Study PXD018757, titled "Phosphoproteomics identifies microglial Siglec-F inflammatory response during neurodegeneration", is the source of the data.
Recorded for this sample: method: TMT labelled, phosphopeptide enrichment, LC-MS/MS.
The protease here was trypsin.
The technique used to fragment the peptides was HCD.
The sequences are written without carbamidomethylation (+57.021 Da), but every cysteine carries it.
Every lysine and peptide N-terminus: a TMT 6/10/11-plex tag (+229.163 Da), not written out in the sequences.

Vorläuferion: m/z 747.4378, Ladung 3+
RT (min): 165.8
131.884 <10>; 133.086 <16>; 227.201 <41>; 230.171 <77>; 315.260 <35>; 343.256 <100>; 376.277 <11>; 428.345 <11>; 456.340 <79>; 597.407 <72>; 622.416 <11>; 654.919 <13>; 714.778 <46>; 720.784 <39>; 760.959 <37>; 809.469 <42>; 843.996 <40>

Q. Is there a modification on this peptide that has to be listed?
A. Yes, the peptide carries phosphorylation on S4.

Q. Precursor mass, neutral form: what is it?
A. Multiplying (m/z − 1.00728) by 3 gives a neutral mass of 2239.292 Da.

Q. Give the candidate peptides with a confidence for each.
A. IIPS(ph)PDDSKFLLK
Confidence: 99%
Competing matches: nothing close

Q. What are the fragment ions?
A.
376.28: y1 +K
597.41: y6 2+
654.92: y7 2+ +D
760.96: y9 2+ +PD
343.26: b1 +I
456.34: b2 +I
844.00: y11-H3PO4 2+
622.42: b4-H3PO4
315.26: a1
428.35: a2
714.78: precursor-H3PO4 3+
230.17: intact tag

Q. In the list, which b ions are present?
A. b1 and b2.

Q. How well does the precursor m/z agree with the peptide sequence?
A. Theoretical m/z 747.4352; mass error +3.5 ppm.

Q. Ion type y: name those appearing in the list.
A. y1, y6, y7 and y9.